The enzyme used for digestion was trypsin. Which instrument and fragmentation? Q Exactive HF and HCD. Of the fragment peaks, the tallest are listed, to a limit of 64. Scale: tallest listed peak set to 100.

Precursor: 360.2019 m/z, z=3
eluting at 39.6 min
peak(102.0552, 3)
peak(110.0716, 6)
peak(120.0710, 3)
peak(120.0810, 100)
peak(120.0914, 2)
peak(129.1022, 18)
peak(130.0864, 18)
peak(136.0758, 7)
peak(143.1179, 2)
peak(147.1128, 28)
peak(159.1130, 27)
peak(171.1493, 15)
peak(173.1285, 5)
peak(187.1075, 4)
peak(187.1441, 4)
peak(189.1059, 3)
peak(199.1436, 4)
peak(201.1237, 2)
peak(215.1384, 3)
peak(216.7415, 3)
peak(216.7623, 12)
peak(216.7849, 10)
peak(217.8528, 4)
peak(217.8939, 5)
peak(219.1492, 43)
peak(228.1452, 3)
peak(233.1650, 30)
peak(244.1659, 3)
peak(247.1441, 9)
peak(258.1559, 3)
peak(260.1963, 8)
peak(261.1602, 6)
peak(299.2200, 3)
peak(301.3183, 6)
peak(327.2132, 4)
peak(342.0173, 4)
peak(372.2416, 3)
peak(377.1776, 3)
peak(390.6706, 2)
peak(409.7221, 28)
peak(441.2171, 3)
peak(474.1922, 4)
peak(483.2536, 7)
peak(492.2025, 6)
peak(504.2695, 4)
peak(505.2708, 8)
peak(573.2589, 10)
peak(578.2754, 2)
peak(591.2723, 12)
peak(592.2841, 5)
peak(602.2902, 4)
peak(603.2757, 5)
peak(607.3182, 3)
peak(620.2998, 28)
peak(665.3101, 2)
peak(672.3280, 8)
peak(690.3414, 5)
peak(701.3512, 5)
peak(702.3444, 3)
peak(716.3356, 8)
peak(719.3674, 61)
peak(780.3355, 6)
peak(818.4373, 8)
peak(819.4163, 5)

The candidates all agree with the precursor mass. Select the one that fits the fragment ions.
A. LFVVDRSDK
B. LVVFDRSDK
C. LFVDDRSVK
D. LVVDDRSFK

A, peptide LFVVDRSDK. Count the b and y ions that match: 8 for A, 4 for B, 6 for C and 2 for D.

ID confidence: high
Fragment annotation: {"immonium F": 120.0810, "y6": 719.3674, "internal-FV-CO": 219.1492, "a2": 233.1650, "y1": 147.1128, "y5": 620.2998, "y7(2+)": 409.7221, "y1-NH3": 130.0864, "y1-H2O": 129.1022, "internal-VV-CO": 171.1493, "internal-FV": 247.1441, "y7": 818.4373, "y4": 505.2708, "y8(2+)": 483.2536, "b2": 261.1602, "y5-NH3": 603.2757, "y6-H2O": 701.3512, "y5-H2O": 602.2902, "internal-DRSD": 474.1922, "internal-VV": 199.1436, "y6-NH3": 702.3444}